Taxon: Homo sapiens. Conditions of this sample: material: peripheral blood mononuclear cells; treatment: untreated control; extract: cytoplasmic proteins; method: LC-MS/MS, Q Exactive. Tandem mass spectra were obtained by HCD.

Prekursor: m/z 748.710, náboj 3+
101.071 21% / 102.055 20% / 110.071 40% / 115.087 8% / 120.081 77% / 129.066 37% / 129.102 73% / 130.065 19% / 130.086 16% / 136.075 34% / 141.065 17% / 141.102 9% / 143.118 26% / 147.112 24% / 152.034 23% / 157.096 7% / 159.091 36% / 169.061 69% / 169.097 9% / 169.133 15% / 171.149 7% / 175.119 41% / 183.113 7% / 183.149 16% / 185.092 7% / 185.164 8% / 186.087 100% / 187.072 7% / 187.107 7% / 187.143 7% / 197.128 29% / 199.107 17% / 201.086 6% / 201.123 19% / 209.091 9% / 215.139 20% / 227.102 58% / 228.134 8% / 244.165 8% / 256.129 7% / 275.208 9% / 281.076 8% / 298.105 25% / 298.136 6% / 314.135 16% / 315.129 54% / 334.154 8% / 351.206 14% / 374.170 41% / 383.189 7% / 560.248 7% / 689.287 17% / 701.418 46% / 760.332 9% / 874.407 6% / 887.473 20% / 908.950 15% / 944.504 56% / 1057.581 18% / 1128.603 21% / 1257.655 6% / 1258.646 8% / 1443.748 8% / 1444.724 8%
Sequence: GQELPEFWEALGGEPSEIKK (confidence 99%)
Elemental formula: C102H154N24O33; Theoretical neutral mass: 2243.1110 Da; Source protein: Protein flightless-1 homolog (FLII, Q13045); Precursor neutral mass: 2243.108 Da; Stretches of unproven order: G1-Q2, P5-F7, E9-A10, G13-E14, P15-I18
Matched peaks: imm. Q (101.071) | imm. E (102.055) | imm. F (120.081) | y1-H2O (129.102) | y1-NH3 (130.086) | y1 (147.112) | internal PS-CO (157.096) | imm. W (159.091) | b2-NH3 (169.061) | internal PS (185.092) | b2 (186.087) | internal GE (187.072) | internal PE-CO (199.107) | internal EA (201.086) | internal PE-H2O (209.091) | internal PE (227.102) | internal LGG (228.134) | y2 (275.208) | b3-NH3 (298.105) | internal EPS (314.135) | b3 (315.129) | internal FW (334.154) | y6++ (351.206) | internal PEF (374.170) | internal PEFW (560.248) | internal PEFWE (689.287) | y6 (701.418) | internal PEFWEA (760.332) | y8 (887.473) | y16++ (908.950) | y9 (944.504) | y10 (1057.581) | y12 (1257.655) | y13 (1443.748)